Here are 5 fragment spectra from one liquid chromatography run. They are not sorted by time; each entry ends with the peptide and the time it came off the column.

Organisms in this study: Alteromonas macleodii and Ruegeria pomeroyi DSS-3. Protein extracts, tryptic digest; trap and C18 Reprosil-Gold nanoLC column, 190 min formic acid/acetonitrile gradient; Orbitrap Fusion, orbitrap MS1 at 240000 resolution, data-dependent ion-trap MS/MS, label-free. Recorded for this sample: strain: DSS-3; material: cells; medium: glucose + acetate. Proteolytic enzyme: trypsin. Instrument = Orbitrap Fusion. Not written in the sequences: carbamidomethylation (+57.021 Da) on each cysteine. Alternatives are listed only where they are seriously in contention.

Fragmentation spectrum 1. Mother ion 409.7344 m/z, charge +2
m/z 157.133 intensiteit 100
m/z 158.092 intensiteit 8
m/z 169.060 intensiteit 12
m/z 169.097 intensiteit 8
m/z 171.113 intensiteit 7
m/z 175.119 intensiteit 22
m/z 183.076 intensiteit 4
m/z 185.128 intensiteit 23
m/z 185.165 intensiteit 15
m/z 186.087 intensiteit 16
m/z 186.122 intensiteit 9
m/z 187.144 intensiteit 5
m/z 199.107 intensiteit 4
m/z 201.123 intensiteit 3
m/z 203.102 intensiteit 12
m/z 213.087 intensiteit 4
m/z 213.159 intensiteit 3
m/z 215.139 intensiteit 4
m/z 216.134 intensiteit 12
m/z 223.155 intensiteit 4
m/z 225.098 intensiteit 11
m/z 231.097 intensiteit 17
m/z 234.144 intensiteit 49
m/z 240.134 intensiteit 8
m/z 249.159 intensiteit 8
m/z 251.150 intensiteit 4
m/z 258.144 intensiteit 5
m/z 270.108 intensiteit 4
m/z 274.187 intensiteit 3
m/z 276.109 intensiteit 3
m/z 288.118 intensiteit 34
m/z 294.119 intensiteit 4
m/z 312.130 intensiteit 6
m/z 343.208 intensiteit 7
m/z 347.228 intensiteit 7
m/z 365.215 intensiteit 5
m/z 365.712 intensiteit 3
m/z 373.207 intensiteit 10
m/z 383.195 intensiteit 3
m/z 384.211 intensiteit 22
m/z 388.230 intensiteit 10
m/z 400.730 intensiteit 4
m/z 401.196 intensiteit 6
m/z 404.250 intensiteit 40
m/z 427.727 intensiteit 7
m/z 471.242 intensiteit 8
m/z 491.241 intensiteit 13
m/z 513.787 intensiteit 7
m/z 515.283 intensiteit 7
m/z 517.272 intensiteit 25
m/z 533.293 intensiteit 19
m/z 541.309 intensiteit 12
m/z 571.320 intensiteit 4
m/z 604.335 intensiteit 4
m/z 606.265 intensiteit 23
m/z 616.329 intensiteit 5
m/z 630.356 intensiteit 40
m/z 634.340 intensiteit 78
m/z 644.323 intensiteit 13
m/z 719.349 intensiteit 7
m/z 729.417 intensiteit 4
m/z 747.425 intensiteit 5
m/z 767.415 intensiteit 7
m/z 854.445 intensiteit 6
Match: ALTEGLSK
Match probability: 99%
Annotation: y_2 +SK (234.144); y_3 +L (347.228); y_4 +G (404.250); y_5 +E (533.293); y_6 +T (634.340); y_7 +L (747.425); b_2 +AL (185.128); y_2-H2O (216.134); y_5-H2O (515.283); y_5-H2O 2+ (258.144); y_6-H2O (616.329); y_7-H2O (729.417); a_2 (157.133); precursor-H2O 2+ (400.730); int GL (171.113); int LT-CO (187.144); int LS (201.123); int TE-CO (203.102); int TE-H2O (213.087); int LT (215.139); int TE (231.097); int TEG-H2O (270.108); int TEG (288.118)
Looks chimeric with: ANVSSHLENVR (3+, m/z 409.21): y_1 (175.119); b_2 (186.087); y_2 (274.187); y_3 (388.230); y_4 (517.272); y_5 (630.356); y_6 (767.415); y_7 (854.445)
Retention time: 41.4 min

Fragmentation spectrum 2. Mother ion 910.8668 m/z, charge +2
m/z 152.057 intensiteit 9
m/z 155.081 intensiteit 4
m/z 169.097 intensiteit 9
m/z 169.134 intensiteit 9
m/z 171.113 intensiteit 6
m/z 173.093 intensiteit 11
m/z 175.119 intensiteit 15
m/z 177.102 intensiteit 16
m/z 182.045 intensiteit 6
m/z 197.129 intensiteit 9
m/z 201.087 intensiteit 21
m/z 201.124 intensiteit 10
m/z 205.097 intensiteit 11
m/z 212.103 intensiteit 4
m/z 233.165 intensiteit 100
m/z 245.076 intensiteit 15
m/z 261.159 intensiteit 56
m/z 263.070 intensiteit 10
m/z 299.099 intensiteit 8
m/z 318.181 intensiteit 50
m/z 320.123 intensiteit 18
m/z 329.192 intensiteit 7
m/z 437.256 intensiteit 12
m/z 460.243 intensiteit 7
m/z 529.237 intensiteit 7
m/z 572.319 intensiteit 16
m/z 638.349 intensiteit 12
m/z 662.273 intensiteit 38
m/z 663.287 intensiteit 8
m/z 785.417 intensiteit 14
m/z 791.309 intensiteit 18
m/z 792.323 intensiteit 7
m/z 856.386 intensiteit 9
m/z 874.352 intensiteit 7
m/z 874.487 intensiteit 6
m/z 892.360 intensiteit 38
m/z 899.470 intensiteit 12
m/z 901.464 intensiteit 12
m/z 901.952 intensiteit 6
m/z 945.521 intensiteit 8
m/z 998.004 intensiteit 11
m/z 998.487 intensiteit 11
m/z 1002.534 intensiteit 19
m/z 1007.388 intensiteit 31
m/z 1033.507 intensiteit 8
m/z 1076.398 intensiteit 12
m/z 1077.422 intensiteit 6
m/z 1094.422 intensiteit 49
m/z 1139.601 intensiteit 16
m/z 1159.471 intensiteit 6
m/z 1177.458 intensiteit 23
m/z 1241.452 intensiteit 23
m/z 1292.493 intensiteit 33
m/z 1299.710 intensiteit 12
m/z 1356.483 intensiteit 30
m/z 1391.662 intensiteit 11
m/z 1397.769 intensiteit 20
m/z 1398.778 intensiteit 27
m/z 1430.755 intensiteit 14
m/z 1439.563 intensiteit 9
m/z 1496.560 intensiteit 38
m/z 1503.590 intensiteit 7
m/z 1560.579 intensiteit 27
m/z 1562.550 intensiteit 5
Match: FLGFDM(+15.99)SDTEGRDAED
Match probability: 99%
Annotation: y_6 (662.273); y_7 +E (791.309); y_8 +T (892.360); y_9 +D (1007.388); y_10 +S (1094.422); y_11 +M(+15.99) (1241.452); y_12 +D (1356.483); y_14 +GF (1560.579); b_2 +FL (261.159); b_3 +G (318.181); b_10 (1159.471); y_2-H2O (245.076); y_8-H2O (874.352); y_10-H2O (1076.398); y_11-CH4SO (1177.458); y_12-CH4SO (1292.493); a_2 (233.165); int LG (171.113); int AE-CO (173.093); int GF-CO (177.102); int AE (201.087); int GF (205.097); int DM(+15.99) (263.070); int GFD (320.123)
Retention time: 87.8 min

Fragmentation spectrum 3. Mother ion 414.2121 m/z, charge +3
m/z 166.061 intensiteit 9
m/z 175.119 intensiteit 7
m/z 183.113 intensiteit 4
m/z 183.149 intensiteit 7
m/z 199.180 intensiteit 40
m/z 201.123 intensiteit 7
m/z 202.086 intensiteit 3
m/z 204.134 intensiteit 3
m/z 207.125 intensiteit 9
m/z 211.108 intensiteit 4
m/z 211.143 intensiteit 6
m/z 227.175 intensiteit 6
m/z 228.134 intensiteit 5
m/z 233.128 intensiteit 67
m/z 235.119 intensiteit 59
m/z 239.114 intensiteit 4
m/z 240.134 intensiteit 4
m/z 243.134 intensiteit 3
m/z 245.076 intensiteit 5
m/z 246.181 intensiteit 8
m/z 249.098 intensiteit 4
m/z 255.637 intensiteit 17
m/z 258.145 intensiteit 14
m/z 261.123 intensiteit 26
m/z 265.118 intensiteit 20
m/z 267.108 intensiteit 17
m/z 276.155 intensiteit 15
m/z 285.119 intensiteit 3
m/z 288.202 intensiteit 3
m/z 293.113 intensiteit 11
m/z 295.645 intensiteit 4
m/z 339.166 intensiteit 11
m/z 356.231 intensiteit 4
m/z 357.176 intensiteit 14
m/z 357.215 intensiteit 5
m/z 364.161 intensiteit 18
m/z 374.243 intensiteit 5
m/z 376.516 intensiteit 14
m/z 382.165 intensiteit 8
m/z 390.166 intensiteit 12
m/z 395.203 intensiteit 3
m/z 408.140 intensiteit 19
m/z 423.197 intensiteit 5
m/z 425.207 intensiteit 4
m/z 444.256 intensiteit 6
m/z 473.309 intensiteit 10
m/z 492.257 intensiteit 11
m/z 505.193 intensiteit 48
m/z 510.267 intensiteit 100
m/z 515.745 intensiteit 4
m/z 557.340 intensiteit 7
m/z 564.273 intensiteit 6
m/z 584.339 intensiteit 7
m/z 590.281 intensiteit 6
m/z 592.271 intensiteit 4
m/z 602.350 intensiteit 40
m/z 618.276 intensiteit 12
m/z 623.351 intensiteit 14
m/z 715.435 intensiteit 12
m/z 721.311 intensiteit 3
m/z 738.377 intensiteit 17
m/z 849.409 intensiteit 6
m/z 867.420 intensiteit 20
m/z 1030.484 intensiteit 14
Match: IPYEDIPHEK
Match probability: 99%
Annotation: y_2 +EK (276.155); y_4 +PH (510.267); y_4 2+ (255.637); y_5 +I (623.351); y_6 +D (738.377); y_7 +E (867.420); y_8 +Y (1030.484); y_8 2+ (515.745); y_9 2+ +P (564.273); y_9 3+ (376.516); b_2 +IP (211.143); b_5 +YED (618.276); y_2-H2O (258.145); y_3-H2O (395.203); y_4-H2O (492.257); y_7-H2O (849.409); y_7-H2O 2+ (425.207); a_2 (183.149); a_5 (590.281); int PHE (364.161); int PYE (390.166); int YED (408.140); int PYED (505.193)
Retention time: 57.1 min

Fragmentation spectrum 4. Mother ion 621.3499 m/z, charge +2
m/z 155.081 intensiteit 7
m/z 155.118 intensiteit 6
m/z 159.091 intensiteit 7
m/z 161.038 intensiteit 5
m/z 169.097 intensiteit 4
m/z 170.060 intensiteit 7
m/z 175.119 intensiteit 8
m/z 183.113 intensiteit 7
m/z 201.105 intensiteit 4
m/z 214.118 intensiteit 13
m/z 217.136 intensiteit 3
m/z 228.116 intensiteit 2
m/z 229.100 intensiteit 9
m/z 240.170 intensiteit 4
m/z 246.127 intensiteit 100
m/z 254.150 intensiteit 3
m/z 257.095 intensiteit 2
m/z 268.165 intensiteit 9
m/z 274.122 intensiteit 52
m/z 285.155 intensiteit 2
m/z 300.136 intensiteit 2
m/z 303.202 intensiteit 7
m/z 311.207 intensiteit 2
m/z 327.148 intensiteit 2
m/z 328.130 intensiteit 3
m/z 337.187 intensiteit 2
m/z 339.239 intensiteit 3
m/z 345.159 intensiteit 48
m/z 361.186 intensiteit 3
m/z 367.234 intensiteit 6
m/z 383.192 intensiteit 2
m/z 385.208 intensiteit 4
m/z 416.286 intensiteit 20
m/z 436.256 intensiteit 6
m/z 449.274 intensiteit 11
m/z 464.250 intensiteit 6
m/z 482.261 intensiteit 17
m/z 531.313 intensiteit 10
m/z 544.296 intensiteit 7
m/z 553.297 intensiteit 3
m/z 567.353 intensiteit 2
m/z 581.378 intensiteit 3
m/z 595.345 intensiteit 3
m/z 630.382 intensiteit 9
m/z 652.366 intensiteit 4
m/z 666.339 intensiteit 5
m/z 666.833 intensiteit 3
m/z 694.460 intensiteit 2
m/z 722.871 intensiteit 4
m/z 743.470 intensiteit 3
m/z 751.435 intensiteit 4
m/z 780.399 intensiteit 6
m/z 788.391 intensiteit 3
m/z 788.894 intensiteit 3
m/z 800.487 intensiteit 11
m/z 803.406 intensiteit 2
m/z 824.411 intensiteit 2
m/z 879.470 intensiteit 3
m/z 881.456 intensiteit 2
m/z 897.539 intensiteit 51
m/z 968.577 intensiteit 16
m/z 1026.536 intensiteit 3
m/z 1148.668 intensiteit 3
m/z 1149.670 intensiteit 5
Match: CLAPGIVDIGVK
Match probability: 99%
Annotation: y_3 +GVK (303.202); y_4 +I (416.286); y_5 +D (531.313); y_6 +V (630.382); y_7 +I (743.470); y_8 +G (800.487); y_9 +P (897.539); y_9 2+ (449.274); y_10 +A (968.577); b_2 +CL (274.122); b_3 +A (345.159); b_3-H2O (327.148); a_2 (246.127); int PG (155.081); int AP (169.097); int PGI (268.165); int PGIV (367.234); int GIVD (385.208); int PGIVD (482.261); int PGIVDI (595.345)
Retention time: 90.1 min

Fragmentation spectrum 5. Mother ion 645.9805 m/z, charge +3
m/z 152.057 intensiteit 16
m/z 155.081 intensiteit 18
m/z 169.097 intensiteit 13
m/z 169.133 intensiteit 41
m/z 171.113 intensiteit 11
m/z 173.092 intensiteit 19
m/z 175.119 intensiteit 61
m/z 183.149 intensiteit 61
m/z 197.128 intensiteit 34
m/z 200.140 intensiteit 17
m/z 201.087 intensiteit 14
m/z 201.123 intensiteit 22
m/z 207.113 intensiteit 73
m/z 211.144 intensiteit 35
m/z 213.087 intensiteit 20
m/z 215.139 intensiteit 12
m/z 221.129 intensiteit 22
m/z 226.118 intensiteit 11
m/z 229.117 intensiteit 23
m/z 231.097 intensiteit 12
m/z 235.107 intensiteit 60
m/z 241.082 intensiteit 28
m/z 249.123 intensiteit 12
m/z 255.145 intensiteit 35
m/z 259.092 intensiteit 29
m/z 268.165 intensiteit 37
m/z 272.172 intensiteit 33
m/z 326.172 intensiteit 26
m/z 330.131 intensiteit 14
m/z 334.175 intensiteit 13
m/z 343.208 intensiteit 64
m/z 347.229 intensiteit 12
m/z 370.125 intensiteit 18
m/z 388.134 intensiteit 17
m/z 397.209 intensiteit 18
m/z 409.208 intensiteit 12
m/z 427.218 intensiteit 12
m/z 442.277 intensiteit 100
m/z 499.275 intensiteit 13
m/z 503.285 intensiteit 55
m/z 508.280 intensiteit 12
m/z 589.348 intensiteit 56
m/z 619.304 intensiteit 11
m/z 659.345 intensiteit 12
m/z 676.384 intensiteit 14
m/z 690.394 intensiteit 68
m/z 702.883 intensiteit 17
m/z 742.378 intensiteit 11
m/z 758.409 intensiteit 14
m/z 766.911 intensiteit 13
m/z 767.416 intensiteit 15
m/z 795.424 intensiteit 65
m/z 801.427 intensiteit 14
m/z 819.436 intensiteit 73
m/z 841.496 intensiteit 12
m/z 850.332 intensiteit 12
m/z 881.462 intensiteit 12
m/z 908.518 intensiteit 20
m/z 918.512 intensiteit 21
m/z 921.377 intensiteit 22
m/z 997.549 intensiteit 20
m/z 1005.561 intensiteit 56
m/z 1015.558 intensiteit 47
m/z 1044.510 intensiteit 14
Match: AYVEEEEAPVETFVAPR
Match probability: 99%
Annotation: y_1 +R (175.119); y_2 +P (272.172); y_3 +A (343.208); y_4 +V (442.277); y_5 +F (589.348); y_6 +T (690.394); y_7 +E (819.436); y_8 +V (918.512); y_9 +P (1015.558); y_9 2+ (508.280); b_2 +AY (235.107); b_3 +V (334.175); b_8 (921.377); y_2-NH3 (255.145); y_7-H2O (801.427); y_9-H2O (997.549); y_9-H2O 2+ (499.275); a_2 (207.113); int AP (169.097); int PV-CO (169.133); int VA (171.113); int EA-CO (173.092); int PV (197.128); int EA (201.087); int VE-CO (201.123); int ET-H2O (213.087); int TF-CO (221.129); int VE (229.117); int ET (231.097); int EE-H2O (241.082); int TF (249.123); int EE (259.092); int APV (268.165); int PVE (326.172); int EEA (330.131); int EEE-H2O (370.125); int EEE (388.134); int EAPV (397.209); int PVET (427.218)
Retention time: 91.6 min